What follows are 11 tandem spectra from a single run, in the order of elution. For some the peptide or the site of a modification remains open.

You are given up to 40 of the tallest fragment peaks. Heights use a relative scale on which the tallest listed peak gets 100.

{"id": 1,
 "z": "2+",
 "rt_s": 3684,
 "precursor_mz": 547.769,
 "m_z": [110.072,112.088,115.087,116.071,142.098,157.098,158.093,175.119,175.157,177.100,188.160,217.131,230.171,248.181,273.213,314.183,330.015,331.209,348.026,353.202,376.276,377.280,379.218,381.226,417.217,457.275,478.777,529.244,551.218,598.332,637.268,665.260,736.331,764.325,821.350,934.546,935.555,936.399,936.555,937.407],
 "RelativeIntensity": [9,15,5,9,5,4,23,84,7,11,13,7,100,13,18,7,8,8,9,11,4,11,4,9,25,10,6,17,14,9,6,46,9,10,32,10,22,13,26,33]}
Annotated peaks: no assignments
Top hit: no confident match
Observed mass: 1093.523 Da

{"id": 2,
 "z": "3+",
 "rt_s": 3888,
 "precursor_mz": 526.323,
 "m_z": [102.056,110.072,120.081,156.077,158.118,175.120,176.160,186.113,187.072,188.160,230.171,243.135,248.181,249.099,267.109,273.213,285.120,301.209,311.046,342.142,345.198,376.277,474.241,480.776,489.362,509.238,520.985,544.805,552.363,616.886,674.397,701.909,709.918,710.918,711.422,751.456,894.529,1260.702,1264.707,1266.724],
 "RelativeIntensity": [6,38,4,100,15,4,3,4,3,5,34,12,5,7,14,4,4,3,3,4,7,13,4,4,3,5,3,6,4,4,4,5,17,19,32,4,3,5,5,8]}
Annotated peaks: tag ion at 230.171, y1 at 376.277, b1 at 345.198, b5^2+ at 544.805, imm(E) at 102.056, y6^2+ at 616.886, y5^2+ at 552.363, b2 at 474.241, b4^2+ at 480.776, y2 at 489.362
Top hit: [TMT6plex]-DEK[TMT6plex]EQIK[TMT6plex] [fairly high]
Intensity explained: 20%
Observed mass: 1575.947 Da
Residues the ladder does not order: K3-E4

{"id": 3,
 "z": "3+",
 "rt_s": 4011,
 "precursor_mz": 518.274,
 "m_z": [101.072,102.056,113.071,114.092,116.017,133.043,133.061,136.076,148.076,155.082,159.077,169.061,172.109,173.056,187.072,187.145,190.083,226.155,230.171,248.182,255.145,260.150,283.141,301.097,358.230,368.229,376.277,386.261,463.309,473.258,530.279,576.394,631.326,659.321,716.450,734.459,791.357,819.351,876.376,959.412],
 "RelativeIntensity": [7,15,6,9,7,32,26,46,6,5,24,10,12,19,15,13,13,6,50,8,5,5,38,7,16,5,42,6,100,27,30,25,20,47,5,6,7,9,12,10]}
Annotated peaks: y2 at 463.309, tag ion at 230.171, b4 at 659.321, y1 at 376.277, imm(C(cam)) at 133.043, b3 at 530.279, b2 at 473.258, y3 at 576.394, internal GT at 159.077, a4 at 631.326, internal DG at 173.056, b1 at 358.230, internal GE at 187.072, imm(E) at 102.056, b6 at 876.376, internal GE-18 at 169.061, b7-18 at 959.412, b5 at 819.351, imm(Q) at 101.072, a5 at 791.357, y5 at 734.459, y5-18 at 716.450
Top hit: [TMT6plex]-QDGEC[Carbamidomethyl]GTLSK[TMT6plex] [high]
Intensity explained: 70%
Source protein: Filaggrin-2 (FLG2, Q5D862)
Position in protein: 21-30
Protein's organism: Homo sapiens
Observed mass: 1551.800 Da
Residues the ladder does not order: none

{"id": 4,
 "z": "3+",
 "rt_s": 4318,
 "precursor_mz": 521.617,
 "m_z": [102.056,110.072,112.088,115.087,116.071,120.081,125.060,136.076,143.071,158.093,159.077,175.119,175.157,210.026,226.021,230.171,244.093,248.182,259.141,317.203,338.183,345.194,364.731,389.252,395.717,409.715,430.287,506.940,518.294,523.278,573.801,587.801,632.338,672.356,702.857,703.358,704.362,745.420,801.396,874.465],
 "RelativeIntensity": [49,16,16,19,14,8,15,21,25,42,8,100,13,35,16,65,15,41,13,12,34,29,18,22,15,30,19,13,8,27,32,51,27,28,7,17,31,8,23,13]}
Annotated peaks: y1 at 175.119, tag ion at 230.171, b8^2+ at 587.801, imm(E) at 102.056, y1-17 at 158.093, b5^2+ at 409.715, b4^2+ at 345.194, b4-17 at 672.356, y5 at 632.338, b7^2+ at 523.278, b5-17 at 801.396, y3 at 389.252, imm(R-17) at 112.088, internal NE at 244.093, y2-17 at 259.141, y7 at 874.465, b1 at 317.203, y4 at 518.294, y6 at 745.420
Top hit: [TMT6plex]-STRDEINELTR [high]
Intensity explained: 58%
Source protein: Keratin, type II cuticular Hb4 (Krt84, Q99M73)
Position in protein: 384-394
Protein's organism: Mus musculus
Observed mass: 1561.829 Da
Residues the ladder does not order: T2-D4, L9-T10

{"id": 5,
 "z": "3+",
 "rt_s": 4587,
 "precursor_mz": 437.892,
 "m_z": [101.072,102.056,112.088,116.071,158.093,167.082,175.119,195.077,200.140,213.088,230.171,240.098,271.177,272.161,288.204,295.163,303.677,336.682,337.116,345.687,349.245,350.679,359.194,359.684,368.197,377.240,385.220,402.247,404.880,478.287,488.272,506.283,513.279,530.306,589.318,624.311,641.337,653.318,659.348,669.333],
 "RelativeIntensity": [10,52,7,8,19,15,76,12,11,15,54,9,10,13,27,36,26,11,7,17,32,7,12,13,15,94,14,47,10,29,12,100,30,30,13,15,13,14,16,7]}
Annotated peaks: b2 at 506.283, b1 at 377.240, y1 at 175.119, tag ion at 230.171, imm(E) at 102.056, y3 at 402.247, a1 at 349.245, y4 at 530.306, y4-17 at 513.279, a2 at 478.287, y2 at 288.204, y1-17 at 158.093, y5 at 659.348, y3-17 at 385.220, b3 at 653.318, b3-64 at 589.318, y5-18 at 641.337, b2-18 at 488.272, y2-17 at 271.177, imm(Q) at 101.072, imm(R-17) at 112.088
Top hit: [TMT6plex]-FEM[Oxidation]EQNLR [high]
Intensity explained: 73%
Source protein: Keratin, type I cytoskeletal 9 (KRT9, P35527)
Position in protein: 243-250
Protein's organism: Homo sapiens
Observed mass: 1310.654 Da
Residues the ladder does not order: none

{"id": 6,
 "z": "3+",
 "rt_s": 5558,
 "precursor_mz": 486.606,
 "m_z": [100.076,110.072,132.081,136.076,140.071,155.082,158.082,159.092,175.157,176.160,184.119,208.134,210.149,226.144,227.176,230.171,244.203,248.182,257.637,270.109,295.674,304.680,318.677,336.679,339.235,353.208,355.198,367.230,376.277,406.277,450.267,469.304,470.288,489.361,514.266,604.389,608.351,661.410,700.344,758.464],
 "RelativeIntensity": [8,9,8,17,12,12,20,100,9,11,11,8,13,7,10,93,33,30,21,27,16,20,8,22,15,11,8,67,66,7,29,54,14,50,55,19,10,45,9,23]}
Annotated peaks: imm(W) at 159.092, tag ion at 230.171, b1 at 367.230, y1 at 376.277, b2 at 514.266, y2 at 489.361, y4 at 661.410, b2-64 at 450.267, internal PGD at 270.109, y5 at 758.464, b2^2+ at 257.637, y3 at 604.389, a1 at 339.235, internal PG at 155.082, b1^2+ at 184.119, imm(H) at 110.072, b3 at 700.344
Top hit: [TMT6plex]-HM[Oxidation]WPGDIK[TMT6plex] [high]
Intensity explained: 65%
Observed mass: 1456.796 Da
Residues the ladder does not order: none

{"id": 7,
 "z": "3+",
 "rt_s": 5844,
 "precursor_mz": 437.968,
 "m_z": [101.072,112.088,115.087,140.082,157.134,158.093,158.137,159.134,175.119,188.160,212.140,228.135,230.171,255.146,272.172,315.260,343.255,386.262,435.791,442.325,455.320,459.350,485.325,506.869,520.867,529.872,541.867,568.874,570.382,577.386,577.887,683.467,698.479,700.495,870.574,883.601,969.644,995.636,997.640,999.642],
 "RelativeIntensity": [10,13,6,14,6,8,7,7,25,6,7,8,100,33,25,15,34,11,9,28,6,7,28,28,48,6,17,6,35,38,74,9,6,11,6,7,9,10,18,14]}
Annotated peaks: tag ion at 230.171, b5^2+ at 520.867, b3 at 570.382, b1 at 343.255, y2-17 at 255.146, b2 at 442.325, y6^2+ at 485.325, y1 at 175.119, y2 at 272.172, a1 at 315.260, imm(R-17) at 112.088, imm(Q) at 101.072, b4 at 683.467, y5^2+ at 435.791, y6 at 969.644, internal VQ at 228.135, y1-17 at 158.093, y5 at 870.574, internal K[TMT6plex]P at 455.320, internal VQLK[TMT6plex] at 698.479
Top hit: [TMT6plex]-IVQLK[TMT6plex]PR [high]
Intensity explained: 60%
Observed mass: 1310.882 Da
Residues the ladder does not order: none

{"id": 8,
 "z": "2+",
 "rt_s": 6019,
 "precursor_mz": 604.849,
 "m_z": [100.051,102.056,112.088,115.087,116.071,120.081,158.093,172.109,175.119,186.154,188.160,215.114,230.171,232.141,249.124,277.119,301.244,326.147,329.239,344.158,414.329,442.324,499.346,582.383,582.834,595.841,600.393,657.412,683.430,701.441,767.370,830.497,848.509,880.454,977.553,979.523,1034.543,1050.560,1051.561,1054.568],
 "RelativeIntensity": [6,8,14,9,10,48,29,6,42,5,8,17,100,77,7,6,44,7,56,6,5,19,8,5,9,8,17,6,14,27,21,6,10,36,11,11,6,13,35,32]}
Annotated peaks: tag ion at 230.171, y2 at 232.141, b1 at 329.239, imm(F) at 120.081, a1 at 301.244, y1 at 175.119, y8 at 880.454, y1-17 at 158.093, b5 at 701.441, y7 at 767.370, b2 at 442.324, b4 at 600.393, y2-17 at 215.114, b5-18 at 683.430, imm(R-17) at 112.088, b7 at 977.553, b6 at 848.509, imm(E) at 102.056, b3 at 499.346, p-18^2+ at 595.841, internal TF at 249.124, b6-18 at 830.497, internal FE at 277.119, y3-17 at 344.158, a2 at 414.329, b4-18 at 582.383
Top hit: [TMT6plex]-VIGTTFEGR [high]
Intensity explained: 80%
Source protein: Carboxypeptidase B (Cpb1, B2RS76)
Position in protein: 142-150
Protein's organism: Mus musculus
Observed mass: 1207.683 Da
Residues the ladder does not order: none

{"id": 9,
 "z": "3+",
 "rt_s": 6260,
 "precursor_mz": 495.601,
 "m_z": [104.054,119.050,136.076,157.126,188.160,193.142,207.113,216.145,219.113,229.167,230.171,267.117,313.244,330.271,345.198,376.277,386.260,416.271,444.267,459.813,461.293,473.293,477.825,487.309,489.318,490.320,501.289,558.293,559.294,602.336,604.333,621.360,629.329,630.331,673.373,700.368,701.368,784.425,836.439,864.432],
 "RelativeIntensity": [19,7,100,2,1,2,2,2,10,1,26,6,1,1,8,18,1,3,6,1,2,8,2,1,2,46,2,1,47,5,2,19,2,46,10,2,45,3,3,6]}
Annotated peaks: imm(Y) at 136.076, b3 at 559.294, b4 at 630.331, y2 at 490.320, b5 at 701.368, tag ion at 230.171, y3 at 621.360, imm(M) at 104.054, y1 at 376.277, a5 at 673.373, b1 at 345.198, y2-17 at 473.293, b2 at 444.267, b6 at 864.432, a4 at 602.336, a6 at 836.439, y4 at 784.425, a2 at 416.271, y3-17 at 604.333
Top hit: [TMT6plex]-DVDAAYMNK[TMT6plex] [high]
Intensity explained: 89%
Observed mass: 1483.781 Da
Residues the ladder does not order: none

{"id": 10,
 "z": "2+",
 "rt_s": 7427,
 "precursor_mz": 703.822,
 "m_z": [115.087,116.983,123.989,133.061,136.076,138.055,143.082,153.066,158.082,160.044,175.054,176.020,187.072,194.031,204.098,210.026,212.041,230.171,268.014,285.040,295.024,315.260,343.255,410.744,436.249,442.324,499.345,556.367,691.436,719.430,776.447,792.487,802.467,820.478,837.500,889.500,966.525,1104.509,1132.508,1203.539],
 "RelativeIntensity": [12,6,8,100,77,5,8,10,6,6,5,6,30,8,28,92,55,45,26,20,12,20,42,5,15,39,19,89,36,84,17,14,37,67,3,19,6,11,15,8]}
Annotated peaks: no assignments
Top hit: unidentified
Observed mass: 1405.629 Da

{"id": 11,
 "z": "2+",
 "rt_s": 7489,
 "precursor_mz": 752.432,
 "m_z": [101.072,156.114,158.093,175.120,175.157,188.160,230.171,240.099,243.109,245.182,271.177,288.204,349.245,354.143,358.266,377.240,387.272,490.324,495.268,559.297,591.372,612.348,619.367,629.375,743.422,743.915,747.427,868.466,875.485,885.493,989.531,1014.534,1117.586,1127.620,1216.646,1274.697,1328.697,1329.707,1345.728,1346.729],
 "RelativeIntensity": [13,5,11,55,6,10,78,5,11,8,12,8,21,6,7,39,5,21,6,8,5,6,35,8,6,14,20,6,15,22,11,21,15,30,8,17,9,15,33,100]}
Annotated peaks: tag ion at 230.171, y1 at 175.120, b1 at 377.240, b3 at 619.367, y9 at 1127.620, y7 at 885.493, b2 at 490.324, a1 at 349.245, y8 at 1014.534, b4 at 747.427, b7 at 1117.586, b5 at 875.485, p-17^2+ at 743.915, imm(Q) at 101.072, y2-17 at 271.177, b6 at 989.531, y1-17 at 158.093, internal QN at 243.109, y2 at 288.204, b8 at 1216.646, y5 at 629.375, y5-17 at 612.348, y7-17 at 868.466, p-18^2+ at 743.422, y3 at 387.272, a3 at 591.372
Top hit: [TMT6plex]-FLEQQNQVLR [high]
Intensity explained: 68%
Source protein: Keratin, type II cytoskeletal 2 epidermal (Krt2, Q3TTY5)
Position in protein: 219-228
Protein's organism: Mus musculus
Observed mass: 1502.849 Da
Residues the ladder does not order: none

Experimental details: The origin of the sample is Mus musculus. The sample: material: pancreatic islets; extract: acyl-RAC palmitoylated protein enrichment. Proteolytic enzyme: trypsin. The experiment used Q Exactive HF as its mass spectrometer.